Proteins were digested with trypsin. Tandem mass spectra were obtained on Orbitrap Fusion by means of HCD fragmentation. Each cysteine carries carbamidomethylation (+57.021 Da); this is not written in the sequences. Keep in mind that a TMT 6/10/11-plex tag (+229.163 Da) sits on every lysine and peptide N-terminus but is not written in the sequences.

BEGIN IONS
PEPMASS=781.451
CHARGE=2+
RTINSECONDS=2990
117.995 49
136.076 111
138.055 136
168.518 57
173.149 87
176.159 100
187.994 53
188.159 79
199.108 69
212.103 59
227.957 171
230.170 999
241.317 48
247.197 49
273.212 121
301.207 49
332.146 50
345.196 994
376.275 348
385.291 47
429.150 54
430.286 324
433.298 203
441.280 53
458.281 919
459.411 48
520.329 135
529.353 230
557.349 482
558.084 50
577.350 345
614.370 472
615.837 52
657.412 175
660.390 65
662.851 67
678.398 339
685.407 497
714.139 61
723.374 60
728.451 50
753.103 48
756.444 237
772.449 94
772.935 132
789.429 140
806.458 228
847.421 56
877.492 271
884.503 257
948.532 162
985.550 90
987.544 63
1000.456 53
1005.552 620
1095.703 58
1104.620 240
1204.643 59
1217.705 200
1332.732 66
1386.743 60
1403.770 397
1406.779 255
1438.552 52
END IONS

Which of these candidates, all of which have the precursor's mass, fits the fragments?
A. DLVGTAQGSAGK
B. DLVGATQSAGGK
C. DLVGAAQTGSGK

Which one? C, DLVGAAQTGSGK.

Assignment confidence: almost certain
Ions assigned:
230.170 → intact tag
345.196 → b1
376.275 → y1
430.286 → a2
433.298 → y2
458.281 → b2
520.329 → y3
529.353 → a3
557.349 → b3
577.350 → y4
614.370 → b4
657.412 → a5
660.390 → y5-H2O
678.398 → y5
685.407 → b5
728.451 → a6
756.444 → b6
772.449 → precursor-H2O 2+
772.935 → precursor-NH3 2+
789.429 → y6-NH3
806.458 → y6
877.492 → y7
884.503 → b7
948.532 → y8
985.550 → b8
987.544 → y9-H2O
1005.552 → y9
1104.620 → y10
1217.705 → y11